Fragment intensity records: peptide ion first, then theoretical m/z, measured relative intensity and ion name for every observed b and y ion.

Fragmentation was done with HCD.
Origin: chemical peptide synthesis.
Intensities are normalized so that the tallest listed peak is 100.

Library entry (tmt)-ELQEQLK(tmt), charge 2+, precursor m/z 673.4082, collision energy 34
- 359.213:100% "b1"
- 376.276:78% "y1"
- 472.297:57% "b2"
- 489.360:38% "y2"
- 600.355:52% "b3"
- 617.418:51% "y3"
- 729.398:54% "b4"
- 746.461:56% "y4"
- 857.457:66% "b5"
- 874.520:46% "y5"
- 970.541:36% "b6"
- 987.604:58% "y6"

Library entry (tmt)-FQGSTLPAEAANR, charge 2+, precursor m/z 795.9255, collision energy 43
- 175.119:81% "y1"
- 289.162:16% "y2"
- 360.199:16% "y3"
- 377.239:90% "b1"
- 431.236:92% "y4"
- 505.297:44% "b2"
- 560.279:9% "y5"
- 562.319:26% "b3"
- 649.351:51% "b4"
- 728.369:56% "y7"
- 750.398:100% "b5"
- 841.453:21% "y8"
- 863.482:86% "b6"
- 942.500:15% "y9"
- 960.535:4% "b7"
- 1029.532:9% "y10"
- 1031.572:11% "b8"
- 1086.554:30% "y11"
- 1160.615:9% "b9"
- 1214.612:19% "y12"
- 1416.732:14% "b12"

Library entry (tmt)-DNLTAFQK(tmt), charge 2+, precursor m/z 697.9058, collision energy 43
- 345.197:100% "b1"
- 376.276:31% "y1"
- 459.240:93% "b2"
- 504.334:14% "y2"
- 572.324:38% "b3"
- 651.403:10% "y3"
- 673.372:34% "b4"
- 722.440:6% "y4"
- 744.409:16% "b5"
- 823.488:4% "y5"
- 891.477:5% "b6"
- 1019.536:2% "b7"

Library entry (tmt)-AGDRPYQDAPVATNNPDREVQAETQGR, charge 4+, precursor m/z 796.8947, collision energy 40
- 175.119:19% "y1"
- 232.140:6% "y2"
- 301.207:4% "b1"
- 315.182:12% "b4++"
- 358.229:3% "b2"
- 360.199:5% "y3"
- 445.240:3% "b6++"
- 461.247:24% "y4"
- 473.256:25% "b3"
- 509.269:6% "b7++"
- 566.783:100% "b8++"
- 572.275:2% "y15+++"
- 587.302:43% "y10++"
- 590.289:7% "y5"
- 602.301:30% "b9++"
- 629.357:3% "b4"
- 650.828:15% "b10++"
- 661.326:16% "y6"
- 693.342:10% "y12++"
- 700.362:26% "b11++"
- 723.361:4% "b18+++"
- 735.881:24% "b12++"
- 750.363:5% "y13++"
- 766.375:5% "b19+++"
- 786.404:13% "b13++"
- 789.385:17% "y7"
- 799.398:6% "b20+++"
- 807.385:4% "y14++"
- 842.084:11% "b21+++"
- 843.426:13% "b14++"
- 857.909:7% "y15++"
- 865.763:5% "b22+++"
- 888.453:18% "y8"
- 889.473:6% "b6"
- 893.427:17% "y16++"
- 900.447:12% "b15++"
- 904.774:7% "y24+++"
- 908.777:8% "b23+++"
- 942.460:3% "b24+++"
- 942.962:9% "y17++"
- 962.124:2% "y26+++"
- 991.488:41% "y18++"
- 1004.153:6% "b26+++"
- 1006.487:5% "b17++"
- 1017.496:17% "y9"
- 1027.006:50% "y19++"
- 1084.538:11% "b18++"
- 1132.558:13% "b8"
- 1148.549:5% "y21++"
- 1149.059:5% "b19++"
- 1173.597:4% "y10"
- 1203.596:5% "b9"
- 1230.081:1% "y22++"
- 1262.623:1% "b21++"
- 1278.607:8% "y23++"
- 1362.662:2% "b23++"
- 1399.717:2% "b11"
- 1470.754:1% "b12"

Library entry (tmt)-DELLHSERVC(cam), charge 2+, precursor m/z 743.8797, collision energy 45
- 179.048:32% "y1"
- 278.117:12% "y2"
- 345.197:76% "b1"
- 419.237:12% "b5++"
- 434.218:17% "y3"
- 462.753:7% "b6++"
- 474.240:100% "b2"
- 527.274:2% "b7++"
- 563.261:5% "y4"
- 587.324:86% "b3"
- 605.325:6% "b8++"
- 650.293:10% "y5"
- 700.408:66% "b4"
- 787.352:9% "y6"
- 837.467:6% "b5"
- 900.436:4% "y7"
- 1013.520:4% "y8"
- 1142.562:6% "y9"

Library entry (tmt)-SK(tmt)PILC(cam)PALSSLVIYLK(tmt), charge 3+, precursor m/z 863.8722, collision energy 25
- 337.734:2% "b2++"
- 376.276:36% "y1"
- 442.802:4% "b4++"
- 489.360:36% "y2"
- 499.344:9% "b5++"
- 579.359:41% "b6++"
- 652.423:66% "y3"
- 663.404:48% "b8++"
- 674.460:4% "b2"
- 716.952:5% "y11++"
- 719.946:67% "b9++"
- 763.462:42% "b10++"
- 765.507:75% "y4"
- 796.968:3% "y12++"
- 806.978:42% "b11++"
- 884.597:2% "b4"
- 913.055:100% "b13++"
- 969.597:49% "b14++"
- 977.660:10% "y6"
- 997.681:6% "b5"
- 1051.128:16% "b15++"
- 1064.692:12% "y7"
- 1107.670:5% "b16++"
- 1151.724:18% "y8"
- 1157.712:9% "b6"
- 1264.808:5% "y9"
- 1335.845:2% "y10"
- 1432.898:6% "y11"

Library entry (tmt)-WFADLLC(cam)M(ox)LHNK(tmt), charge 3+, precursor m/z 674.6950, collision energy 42
- 314.192:34% "y3++"
- 370.734:4% "y4++"
- 376.276:35% "y1"
- 416.250:17% "b1"
- 490.319:85% "y2"
- 563.318:16% "b2"
- 627.378:42% "y3"
- 634.355:10% "b3"
- 740.462:11% "y4"
- 749.382:100% "b4"
- 862.466:51% "b5"
- 975.550:22% "b6"
- 1135.581:7% "b7"

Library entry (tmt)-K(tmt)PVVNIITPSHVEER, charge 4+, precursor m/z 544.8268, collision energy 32
- 175.119:5% "y1"
- 294.218:7% "b1++"
- 304.162:7% "y2"
- 335.169:12% "y5++"
- 378.685:3% "y6++"
- 392.278:9% "b3++"
- 427.212:29% "y7++"
- 433.204:7% "y3"
- 441.812:14% "b4++"
- 477.736:8% "y8++"
- 498.834:91% "b5++"
- 532.273:15% "y4"
- 549.012:4% "b11+++"
- 555.376:100% "b6++"
- 611.918:35% "b7++"
- 625.049:3% "b13+++"
- 662.442:27% "b8++"
- 668.063:2% "b14+++"
- 669.331:9% "y5"
- 754.484:6% "b10++"
- 756.363:11% "y6"
- 853.416:53% "y7"
- 954.464:23% "y8"
- 996.661:1% "b5"
- 1067.548:3% "y9"
- 1109.745:1% "b6"

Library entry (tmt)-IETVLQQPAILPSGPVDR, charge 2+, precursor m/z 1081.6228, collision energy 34
- 175.119:38% "y1"
- 343.254:30% "b1"
- 472.297:39% "b2"
- 486.267:4% "y4"
- 543.289:11% "y5"
- 573.345:50% "b3"
- 630.321:3% "y6"
- 672.413:73% "b4"
- 727.373:64% "y7"
- 785.497:61% "b5"
- 840.457:35% "y8"
- 913.556:54% "b6"
- 953.541:9% "y9"
- 1024.579:5% "y10"
- 1041.614:82% "b7"
- 1121.631:100% "y11"
- 1209.704:8% "b9"
- 1249.690:28% "y12"
- 1322.788:21% "b10"
- 1377.749:22% "y13"
- 1435.872:20% "b11"
- 1490.833:35% "y14"
- 1589.901:9% "y15"
- 1690.949:10% "y16"
- 1819.991:9% "y17"

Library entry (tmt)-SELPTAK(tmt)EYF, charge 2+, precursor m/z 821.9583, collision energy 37
- 317.202:17% "b1"
- 446.245:100% "b2"
- 559.329:55% "b3"
- 593.366:17% "b7++"
- 656.382:6% "b4"
- 657.887:29% "b8++"
- 739.419:15% "b9++"
- 757.429:17% "b5"
- 815.450:17% "y4"
- 828.466:14% "b6"
- 886.487:15% "y5"
- 987.535:8% "y6"
- 1084.588:63% "y7"
- 1197.672:10% "y8"
- 1326.714:5% "y9"

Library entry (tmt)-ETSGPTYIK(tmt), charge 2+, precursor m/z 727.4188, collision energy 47
- 359.213:100% "b1"
- 376.276:83% "y1"
- 460.260:36% "b2"
- 489.360:25% "y2"
- 547.292:27% "b3"
- 604.314:43% "b4"
- 652.423:9% "y3"
- 701.367:5% "b5"
- 802.414:12% "b6"
- 907.545:5% "y6"

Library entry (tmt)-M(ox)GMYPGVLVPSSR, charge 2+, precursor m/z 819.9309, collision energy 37
- 175.119:81% "y1"
- 262.151:14% "y2"
- 349.183:3% "y3"
- 377.206:5% "b1"
- 434.227:5% "b2"
- 446.236:81% "y4"
- 545.304:20% "y5"
- 565.268:14% "b3"
- 658.388:17% "y6"
- 728.331:17% "b4"
- 757.457:7% "y7"
- 814.478:13% "y8"
- 882.405:13% "b6"
- 911.531:100% "y9"
- 1074.594:29% "y10"
- 1094.558:9% "b8"
- 1193.626:6% "b9"
- 1205.635:8% "y11"
- 1262.656:38% "y12"
- 1464.743:5% "b12"

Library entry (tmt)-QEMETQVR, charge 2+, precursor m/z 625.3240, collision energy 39
- 175.119:100% "y1"
- 274.187:8% "y2"
- 358.229:33% "b1"
- 402.246:5% "y3"
- 487.271:37% "b2"
- 503.294:32% "y4"
- 618.312:25% "b3"
- 632.336:5% "y5"
- 747.354:52% "b4"
- 763.377:27% "y6"
- 848.402:28% "b5"
- 892.419:25% "y7"
- 976.461:37% "b6"
- 1075.529:16% "b7"